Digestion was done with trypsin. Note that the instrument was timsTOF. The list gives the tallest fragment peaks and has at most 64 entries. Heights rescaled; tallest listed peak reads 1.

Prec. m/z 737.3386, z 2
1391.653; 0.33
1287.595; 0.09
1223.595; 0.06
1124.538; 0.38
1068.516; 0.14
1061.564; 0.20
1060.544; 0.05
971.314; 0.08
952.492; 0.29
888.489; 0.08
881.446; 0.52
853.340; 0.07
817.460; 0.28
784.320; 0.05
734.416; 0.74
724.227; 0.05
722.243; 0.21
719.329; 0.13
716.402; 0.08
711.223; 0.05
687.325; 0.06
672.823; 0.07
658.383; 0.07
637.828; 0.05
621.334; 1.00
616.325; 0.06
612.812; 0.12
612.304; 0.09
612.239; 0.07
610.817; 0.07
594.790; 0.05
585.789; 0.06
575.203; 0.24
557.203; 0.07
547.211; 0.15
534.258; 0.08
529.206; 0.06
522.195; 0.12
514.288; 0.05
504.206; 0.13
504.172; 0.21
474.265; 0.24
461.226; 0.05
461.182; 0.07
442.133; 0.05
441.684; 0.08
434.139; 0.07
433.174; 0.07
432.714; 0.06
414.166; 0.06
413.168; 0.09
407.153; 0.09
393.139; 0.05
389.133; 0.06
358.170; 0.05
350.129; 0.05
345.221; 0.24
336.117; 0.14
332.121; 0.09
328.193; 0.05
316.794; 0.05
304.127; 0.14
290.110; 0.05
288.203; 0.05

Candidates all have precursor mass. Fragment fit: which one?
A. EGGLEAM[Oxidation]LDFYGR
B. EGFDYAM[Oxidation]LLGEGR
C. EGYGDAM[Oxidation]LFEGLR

Answer: C
Counting the matched b and y ions gives 2 for A, 3 for B and 14 for C.

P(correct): 99%
Fragment ions:
y2	288.203
y3-NH3	328.193
b3-H2O	332.121
internal YGD	336.117
y3	345.221
b3	350.129
internal GYGD	393.139
b4	407.153
y7-NH3²⁺	432.714
y4	474.265
b5-H2O	504.172
y9²⁺	534.258
b6-H2O	575.203
y5	621.334
y12²⁺	672.823
y6-H2O	716.402
b7-H2O	722.243
y6	734.416
b8	853.340
y7	881.446
y8-CH4SO	888.489
y8	952.492
y10-CH4SO	1060.544
y10	1124.538
y11-CH4SO	1223.595
y11	1287.595